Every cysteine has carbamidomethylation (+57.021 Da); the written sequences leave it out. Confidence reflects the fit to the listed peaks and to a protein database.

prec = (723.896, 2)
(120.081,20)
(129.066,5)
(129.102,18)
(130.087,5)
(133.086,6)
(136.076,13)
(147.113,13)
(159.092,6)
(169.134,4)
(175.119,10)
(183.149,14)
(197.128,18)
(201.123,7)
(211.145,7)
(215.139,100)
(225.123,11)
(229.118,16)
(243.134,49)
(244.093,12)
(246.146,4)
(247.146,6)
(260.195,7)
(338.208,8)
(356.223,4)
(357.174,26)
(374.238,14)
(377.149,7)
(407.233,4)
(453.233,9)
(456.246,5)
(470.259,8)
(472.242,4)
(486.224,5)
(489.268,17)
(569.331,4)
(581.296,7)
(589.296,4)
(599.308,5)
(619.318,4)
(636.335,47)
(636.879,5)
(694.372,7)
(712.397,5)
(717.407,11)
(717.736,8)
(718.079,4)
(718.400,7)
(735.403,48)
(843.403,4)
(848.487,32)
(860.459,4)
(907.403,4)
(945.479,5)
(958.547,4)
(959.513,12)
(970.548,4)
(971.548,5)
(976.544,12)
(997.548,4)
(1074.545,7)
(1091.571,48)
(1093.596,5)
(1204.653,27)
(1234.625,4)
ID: EIIDQLVFDNLK
Posterior probability: 99%
Close rivals: nothing close
Mods: none
Chemical formula: C66H107N15O21
Calculated mass: 1445.7766 Da
Intensity explained: 76%
Cleavages seen: 10 of 11
Protein match: Vitellogenin domain-containing protein (apobb.1, A0A8C4GX89)
Residues whose order the peaks leave open: E1-I2
Peak assignments:
215.139: a2
243.134: b2
735.403: y6
1091.571: y9
636.335: y5
848.487: y7
1204.653: y10
357.174: internal IDQ
120.081: immonium F
129.102: y1-H2O
489.268: y4
229.118: internal ID
374.238: y3
147.113: y1
244.093: internal DQ
959.513: y8-NH3
976.544: y8
225.123: b2-H2O
453.233: b4-H2O
338.208: b3-H2O
470.259: internal IIDQ
201.123: internal ID-CO
1074.545: y9-NH3
260.195: y2
581.296: b5-H2O
694.372: b6-H2O
247.146: internal VF
456.246: internal DQLV
130.087: y1-NH3
599.308: b5
472.242: y4-NH3
958.547: y8-H2O

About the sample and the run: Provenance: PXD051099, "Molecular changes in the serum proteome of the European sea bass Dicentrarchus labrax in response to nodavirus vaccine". The sample was obtained from Dicentrarchus labrax. Digestion enzyme: trypsin. The mass spectrometer was Orbitrap Exploris 480.